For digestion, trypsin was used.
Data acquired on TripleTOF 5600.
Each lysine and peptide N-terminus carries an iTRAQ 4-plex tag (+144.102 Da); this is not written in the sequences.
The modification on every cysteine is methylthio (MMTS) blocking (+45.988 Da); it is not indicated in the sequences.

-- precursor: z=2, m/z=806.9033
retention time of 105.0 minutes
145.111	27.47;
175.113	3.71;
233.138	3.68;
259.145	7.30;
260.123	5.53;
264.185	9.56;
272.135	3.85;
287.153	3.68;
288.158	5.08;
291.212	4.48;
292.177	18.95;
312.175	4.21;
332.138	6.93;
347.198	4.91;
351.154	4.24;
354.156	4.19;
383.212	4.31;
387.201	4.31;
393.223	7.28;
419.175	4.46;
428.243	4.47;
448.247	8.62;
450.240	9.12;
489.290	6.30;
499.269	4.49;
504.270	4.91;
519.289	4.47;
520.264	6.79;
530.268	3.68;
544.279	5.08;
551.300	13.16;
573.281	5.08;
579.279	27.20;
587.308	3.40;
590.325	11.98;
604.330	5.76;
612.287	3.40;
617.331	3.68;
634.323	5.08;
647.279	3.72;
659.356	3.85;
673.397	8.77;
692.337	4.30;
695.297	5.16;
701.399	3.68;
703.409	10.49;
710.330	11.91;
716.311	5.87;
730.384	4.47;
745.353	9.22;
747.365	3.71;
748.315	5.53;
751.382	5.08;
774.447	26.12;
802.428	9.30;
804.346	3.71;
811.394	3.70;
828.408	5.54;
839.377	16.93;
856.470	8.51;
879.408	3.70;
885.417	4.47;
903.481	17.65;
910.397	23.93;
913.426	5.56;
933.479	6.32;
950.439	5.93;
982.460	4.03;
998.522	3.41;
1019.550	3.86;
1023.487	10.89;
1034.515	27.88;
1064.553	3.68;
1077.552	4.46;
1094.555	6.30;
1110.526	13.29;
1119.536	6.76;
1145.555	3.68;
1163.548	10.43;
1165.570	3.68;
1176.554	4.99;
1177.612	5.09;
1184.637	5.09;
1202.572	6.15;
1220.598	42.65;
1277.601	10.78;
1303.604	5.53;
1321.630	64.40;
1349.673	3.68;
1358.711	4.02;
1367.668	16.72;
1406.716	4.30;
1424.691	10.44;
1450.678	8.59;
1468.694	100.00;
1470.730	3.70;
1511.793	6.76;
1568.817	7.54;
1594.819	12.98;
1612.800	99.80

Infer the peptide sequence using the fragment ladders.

The precursor m/z of 806.9033 at charge 2+ translates to a neutral mass of 1611.792 Da.

Reading from the C-terminal end, the y series starts at water plus a proton (19.018):
y? 347.198: +328.180 = residues not identified by this step
y? 448.247: +101.049 = T
y? 519.289: +71.042 = A
y? 590.325: +71.036 = A
y? 703.409: +113.084 = L/I
y? 774.447: +71.038 = A
y? 903.481: +129.034 = E
y? 1034.515: +131.034 = M
y? 1163.548: +129.033 = E
y? 1321.630: +158.082 = a gap (could be A + S, or G + T, in either order)
From the last y ion to the whole peptide (MH+): 291.17 = F with the terminal +144.10

b series read N-terminus first; origin at a proton (1.007):
b1 292.177: +291.170 = F with the terminal +144.10
b2 393.223: +101.046 = T
b3 450.240: +57.017 = G
b4 579.279: +129.039 = E
b5 710.330: +131.051 = M
b6 839.377: +129.047 = E
b7 910.397: +71.020 = A
b8 1023.487: +113.090 = L/I
b10 1165.570: +142.083 = maybe A + A

Putting the steps together: FTGEMEALAAT[gap 328.180]. This is not a full sequence. L = Leu or Ile.

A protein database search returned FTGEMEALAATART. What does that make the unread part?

328.180 Da is ART, whose residues add up to 328.186.
The peptide's calculated mass is 1611.805 Da.

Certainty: 99%
Assigned peaks: 259.145 = y(2)-NH3, 264.185 = a(1), 292.177 = b(1), 347.198 = y(3), 393.223 = b(2), 448.247 = y(4), 450.240 = b(3), 519.289 = y(5), 573.281 = y(11)-H2O++, 579.279 = b(4), 590.325 = y(6), 703.409 = y(7), 710.330 = b(5), 747.365 = b(13)++, 774.447 = y(8), 839.377 = b(6), 903.481 = y(9), 910.397 = b(7), 1023.487 = b(8), 1034.515 = y(10), 1145.555 = y(11)-H2O, 1163.548 = y(11), 1165.570 = b(10), 1202.572 = y(12)-H2O, 1220.598 = y(12), 1303.604 = y(13)-H2O, 1321.630 = y(13), 1612.800 = precursor